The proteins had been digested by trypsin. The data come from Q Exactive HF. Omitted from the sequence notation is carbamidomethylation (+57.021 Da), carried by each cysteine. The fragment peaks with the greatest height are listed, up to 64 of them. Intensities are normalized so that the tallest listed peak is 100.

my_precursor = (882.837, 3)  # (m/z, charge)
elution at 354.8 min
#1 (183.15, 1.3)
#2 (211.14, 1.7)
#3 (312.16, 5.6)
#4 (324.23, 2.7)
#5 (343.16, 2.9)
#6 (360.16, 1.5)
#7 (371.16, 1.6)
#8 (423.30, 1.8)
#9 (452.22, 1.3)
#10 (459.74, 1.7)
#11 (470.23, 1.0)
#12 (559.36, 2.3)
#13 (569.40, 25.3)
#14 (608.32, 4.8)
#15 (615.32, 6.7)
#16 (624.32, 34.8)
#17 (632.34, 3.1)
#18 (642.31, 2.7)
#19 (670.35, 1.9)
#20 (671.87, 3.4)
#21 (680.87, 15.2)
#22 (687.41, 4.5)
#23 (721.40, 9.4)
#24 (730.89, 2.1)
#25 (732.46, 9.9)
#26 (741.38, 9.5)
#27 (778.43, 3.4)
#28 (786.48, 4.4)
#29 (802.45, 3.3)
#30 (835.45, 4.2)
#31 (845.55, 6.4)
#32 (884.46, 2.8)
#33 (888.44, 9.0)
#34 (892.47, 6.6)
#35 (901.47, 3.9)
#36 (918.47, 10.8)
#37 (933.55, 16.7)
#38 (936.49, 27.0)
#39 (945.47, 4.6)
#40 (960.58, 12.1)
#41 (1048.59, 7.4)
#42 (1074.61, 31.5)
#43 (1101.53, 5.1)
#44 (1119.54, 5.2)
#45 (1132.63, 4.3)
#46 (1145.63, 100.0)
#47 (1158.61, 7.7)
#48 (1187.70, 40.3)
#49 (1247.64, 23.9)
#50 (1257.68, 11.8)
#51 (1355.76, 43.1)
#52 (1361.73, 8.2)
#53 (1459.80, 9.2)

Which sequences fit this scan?
  KGVGEHIGGTPVDLVLNDLYPLIVK 99%

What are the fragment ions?
183.15 int PL-CO | 211.14 int PL | 312.16 int PVD | 324.23 int PLI | 343.16 int LND | 423.30 int PLIV | 459.74 b10-H2O^2 | 569.40 y5 | 608.32 b6 | 615.32 b13-H2O^2 | 624.32 b13^2 | 671.87 b14-H2O^2 | 680.87 b14^2 | 721.40 b7 | 732.46 y6 | 778.43 b8 | 835.45 b9 | 845.55 y7 | 892.47 b18-H2O^2 | 901.47 b18^2 | 918.47 b10-H2O | 936.49 b10 | 960.58 y8 | 1074.61 y9 | 1187.70 y10 | 1247.64 b13 | 1459.80 b15
Probably mixed in: VPGTDSLAFGSCTPLPDFVQTLIGR [z=3] - 470.23 b5 | 559.36 y5 | 687.41 y6 | 741.38 b8 | 786.48 y7 | 888.44 b9 | 933.55 y8 | 945.47 b10 | 1048.59 y9 | 1145.63 y10